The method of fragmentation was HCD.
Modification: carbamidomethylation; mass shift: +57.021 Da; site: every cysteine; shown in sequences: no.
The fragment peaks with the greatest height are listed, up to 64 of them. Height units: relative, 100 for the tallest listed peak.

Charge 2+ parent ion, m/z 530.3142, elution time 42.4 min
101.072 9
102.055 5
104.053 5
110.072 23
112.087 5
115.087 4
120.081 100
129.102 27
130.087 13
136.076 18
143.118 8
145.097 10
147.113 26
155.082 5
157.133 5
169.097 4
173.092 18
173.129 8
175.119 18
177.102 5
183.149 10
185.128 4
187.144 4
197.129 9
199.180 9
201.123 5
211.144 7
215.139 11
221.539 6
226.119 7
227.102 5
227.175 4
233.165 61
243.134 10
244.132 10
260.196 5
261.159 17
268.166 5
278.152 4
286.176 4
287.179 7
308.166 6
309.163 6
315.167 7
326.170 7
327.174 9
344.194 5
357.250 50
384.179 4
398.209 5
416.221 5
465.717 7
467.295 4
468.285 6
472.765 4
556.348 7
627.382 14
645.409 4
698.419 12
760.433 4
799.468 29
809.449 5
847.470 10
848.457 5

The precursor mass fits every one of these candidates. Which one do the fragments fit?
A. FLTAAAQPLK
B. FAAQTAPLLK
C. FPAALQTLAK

Option A.

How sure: 0.99
Fragment annotation: 147.113 = y1 +K, 260.196 = y2 +L, 357.250 = y3 +P, 556.348 = y5 +AQ, 627.382 = y6 +A, 698.419 = y7 +A, 799.468 = y8 +T, 261.159 = b2 +FL, 129.102 = y1-H2O, 130.087 = y1-NH3, 467.295 = y4-H2O, 468.285 = y4-NH3, 344.194 = b3-H2O, 233.165 = a2, 145.097 = int. TA-CO, 155.082 = int. TA-H2O, 173.092 = int. TA, 183.149 = int. PL-CO, 187.144 = int. LT-CO, 197.129 = int. LT-H2O, 211.144 = int. PL, 215.139 = int. LT, 226.119 = int. QP, 268.166 = int. LTA-H2O, 286.176 = int. LTA, 315.167 = int. TAAA, 101.072 = immonium Q, 120.081 = immonium F